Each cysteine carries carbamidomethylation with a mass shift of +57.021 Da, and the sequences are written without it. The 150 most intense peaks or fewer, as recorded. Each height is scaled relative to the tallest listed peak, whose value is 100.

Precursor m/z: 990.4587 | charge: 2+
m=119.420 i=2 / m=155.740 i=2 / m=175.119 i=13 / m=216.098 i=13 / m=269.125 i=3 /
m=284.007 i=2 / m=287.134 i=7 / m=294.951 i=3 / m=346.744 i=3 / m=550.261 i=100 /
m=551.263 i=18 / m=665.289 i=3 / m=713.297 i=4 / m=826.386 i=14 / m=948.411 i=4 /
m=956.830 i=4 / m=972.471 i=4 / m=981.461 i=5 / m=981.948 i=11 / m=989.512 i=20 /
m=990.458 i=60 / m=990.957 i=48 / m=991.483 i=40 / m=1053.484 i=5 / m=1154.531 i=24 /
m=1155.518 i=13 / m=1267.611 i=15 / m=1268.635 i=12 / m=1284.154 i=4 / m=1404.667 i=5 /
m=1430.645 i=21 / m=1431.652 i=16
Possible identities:
1) NTAMASHLTSTSLDPYDR [99%]
Mods: none; Elemental formula: C82H130N24O31S; Monoisotopic mass: 1978.9055 Da; Mass error: -1.3 ppm; Share of listed intensity explained: 78%; Backbone bonds with an ion: 9 of 17; Source protein: RNA-binding protein 4 (RBM4, Q9BWF3); Location: 257-274; Protein's organism: Homo sapiens; Order not fixed by the main ion series: N1-T2, M4-S6, S10-L13, P15-D17
Interpreted peaks:
175.119 → y1+
216.098 → b2+
269.125 → b3-H2O+
287.134 → b3+
550.261 → y4+
551.263 → y4+ M+1
665.289 → y5+
713.297 → b7+
826.386 → b8+
981.461 → parent-H2O++
981.948 → parent-NH3++
990.458 → parent++
990.957 → parent++ M+1
1053.484 → y9+
1154.531 → y10+
1267.611 → y11+
1404.667 → y12+
1430.645 → b14+
1431.652 → b14+ M+1

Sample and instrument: The sample was obtained from Homo sapiens. Dissociation method: HCD.